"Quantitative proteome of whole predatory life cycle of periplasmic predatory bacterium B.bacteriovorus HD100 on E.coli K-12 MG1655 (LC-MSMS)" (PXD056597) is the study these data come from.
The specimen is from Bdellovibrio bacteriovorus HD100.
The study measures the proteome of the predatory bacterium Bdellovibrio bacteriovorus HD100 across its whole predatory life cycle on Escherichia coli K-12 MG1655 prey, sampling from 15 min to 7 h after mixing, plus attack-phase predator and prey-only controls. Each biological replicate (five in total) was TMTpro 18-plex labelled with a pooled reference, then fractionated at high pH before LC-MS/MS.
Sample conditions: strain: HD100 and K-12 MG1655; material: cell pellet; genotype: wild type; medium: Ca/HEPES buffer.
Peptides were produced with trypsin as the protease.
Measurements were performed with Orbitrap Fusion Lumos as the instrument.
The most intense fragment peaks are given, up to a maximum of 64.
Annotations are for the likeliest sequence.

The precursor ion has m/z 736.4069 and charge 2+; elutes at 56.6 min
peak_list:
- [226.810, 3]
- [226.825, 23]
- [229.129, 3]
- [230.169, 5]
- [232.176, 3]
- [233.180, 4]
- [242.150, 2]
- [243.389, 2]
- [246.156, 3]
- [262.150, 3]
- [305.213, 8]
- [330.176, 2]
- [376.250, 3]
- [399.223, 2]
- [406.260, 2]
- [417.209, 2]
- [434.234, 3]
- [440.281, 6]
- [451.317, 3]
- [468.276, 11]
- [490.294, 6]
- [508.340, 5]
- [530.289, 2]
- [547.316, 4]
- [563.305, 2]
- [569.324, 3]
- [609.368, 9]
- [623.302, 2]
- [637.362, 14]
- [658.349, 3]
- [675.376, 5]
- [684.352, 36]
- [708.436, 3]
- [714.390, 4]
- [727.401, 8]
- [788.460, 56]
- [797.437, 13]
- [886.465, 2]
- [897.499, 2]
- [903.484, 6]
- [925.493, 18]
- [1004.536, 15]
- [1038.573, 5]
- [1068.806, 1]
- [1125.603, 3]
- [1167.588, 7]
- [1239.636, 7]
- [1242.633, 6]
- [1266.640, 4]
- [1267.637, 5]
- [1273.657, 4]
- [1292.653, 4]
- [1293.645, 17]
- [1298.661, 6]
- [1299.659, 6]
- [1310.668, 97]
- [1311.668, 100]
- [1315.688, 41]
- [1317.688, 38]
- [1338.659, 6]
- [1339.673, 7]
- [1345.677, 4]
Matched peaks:
| m/z | ion |
|---|---|
| 229.129 | y2-NH3 |
| 246.156 | y2 |
| 305.213 | intact tag |
| 330.176 | y3-NH3 |
| 417.209 | y4-NH3 |
| 434.234 | y4 |
| 440.281 | a1 |
| 468.276 | b1 |
| 530.289 | y5-NH3 |
| 547.316 | y5 |
| 569.324 | b2 |
| 658.349 | y6-NH3 |
| 675.376 | y6 |
| 684.352 | b3 |
| 727.401 | parent-H2O²⁺ |
| 788.460 | y7 |
| 797.437 | b4 |
| 886.465 | y8-NH3 |
| 897.499 | a5 |
| 903.484 | y8 |
| 925.493 | b5 |
| 1004.536 | y9 |
| 1038.573 | b6 |
| 1125.603 | b7 |
Assignment: (tmtpro)-YTDIQLSTAR
Confidence: 0.99
Modified residues: a TMTpro tag on the N-terminus; Molecular formula: C58[13C]7H107N15[15N]2O21; Calculated monoisotopic mass: 1470.8003 Da; Error: -0.7 ppm; Matched intensity: 32%; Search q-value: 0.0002; From protein: CUB domain-containing protein (Bd1247, Q6MNK4); Residues: 1420-1429; Order not shown by the fragments: A9-R10